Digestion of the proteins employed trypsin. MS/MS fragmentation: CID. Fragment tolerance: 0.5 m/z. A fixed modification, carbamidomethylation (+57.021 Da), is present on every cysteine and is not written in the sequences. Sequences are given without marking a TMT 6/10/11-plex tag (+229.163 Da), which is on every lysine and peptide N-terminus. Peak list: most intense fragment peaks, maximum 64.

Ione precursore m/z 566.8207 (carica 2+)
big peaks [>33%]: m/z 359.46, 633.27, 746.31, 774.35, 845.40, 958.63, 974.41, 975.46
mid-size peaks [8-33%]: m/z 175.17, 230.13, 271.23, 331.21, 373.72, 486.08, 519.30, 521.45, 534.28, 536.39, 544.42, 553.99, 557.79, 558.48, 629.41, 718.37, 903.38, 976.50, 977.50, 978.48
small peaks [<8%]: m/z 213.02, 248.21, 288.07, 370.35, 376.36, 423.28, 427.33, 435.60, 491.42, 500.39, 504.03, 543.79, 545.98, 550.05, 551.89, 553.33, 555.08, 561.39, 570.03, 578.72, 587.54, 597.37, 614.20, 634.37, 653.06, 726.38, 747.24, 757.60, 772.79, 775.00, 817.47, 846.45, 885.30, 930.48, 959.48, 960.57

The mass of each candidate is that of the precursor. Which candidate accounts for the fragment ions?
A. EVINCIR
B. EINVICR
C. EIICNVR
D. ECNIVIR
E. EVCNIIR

D, i.e. ECNIVIR.

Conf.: firm, 99%
Ions assigned:
175.17	y1
271.23	y2-NH3
288.07	y2
331.21	a1
359.46	b1
370.35	y3-NH3
500.39	y4
519.30	b2
557.79	precursor-H2O(2+)
597.37	y5-NH3
633.27	b3
634.37	b3 13C
718.37	a4
746.31	b4
747.24	b4 13C
774.35	y6
817.47	a5
845.40	b5
846.45	b5 13C
958.63	b6
959.48	b6 13C